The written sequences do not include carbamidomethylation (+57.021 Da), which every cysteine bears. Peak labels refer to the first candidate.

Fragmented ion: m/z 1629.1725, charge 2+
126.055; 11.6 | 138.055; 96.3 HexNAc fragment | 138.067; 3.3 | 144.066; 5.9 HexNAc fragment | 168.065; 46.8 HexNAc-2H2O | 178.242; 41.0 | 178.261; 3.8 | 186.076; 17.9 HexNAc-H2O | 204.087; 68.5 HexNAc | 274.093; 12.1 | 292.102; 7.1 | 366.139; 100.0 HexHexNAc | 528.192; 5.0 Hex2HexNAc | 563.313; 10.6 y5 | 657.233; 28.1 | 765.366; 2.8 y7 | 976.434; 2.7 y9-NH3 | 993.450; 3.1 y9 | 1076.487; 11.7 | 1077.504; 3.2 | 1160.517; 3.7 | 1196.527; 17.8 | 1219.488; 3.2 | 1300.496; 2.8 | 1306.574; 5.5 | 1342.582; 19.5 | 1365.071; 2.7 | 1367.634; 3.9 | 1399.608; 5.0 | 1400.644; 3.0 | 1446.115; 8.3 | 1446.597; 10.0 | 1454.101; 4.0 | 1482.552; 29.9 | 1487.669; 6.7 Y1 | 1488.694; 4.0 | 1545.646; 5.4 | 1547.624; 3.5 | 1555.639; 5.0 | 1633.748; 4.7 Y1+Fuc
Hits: {"YKNNSDISSTR plus an N-glycan near 1972 Da; its composition is open, taking the precursor as the M+1 isotope peak": "fairly confident"}

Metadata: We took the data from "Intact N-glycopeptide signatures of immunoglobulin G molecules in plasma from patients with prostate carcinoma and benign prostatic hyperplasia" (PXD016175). The biological source of the sample is Homo sapiens. The sample: material: blood plasma, purified IgG; clinical group: benign prostatic hyperplasia; extract: HILIC N-glycopeptide enrichment. The digesting enzyme was trypsin. Note that the data were acquired on Orbitrap Fusion Lumos with HCD fragmentation.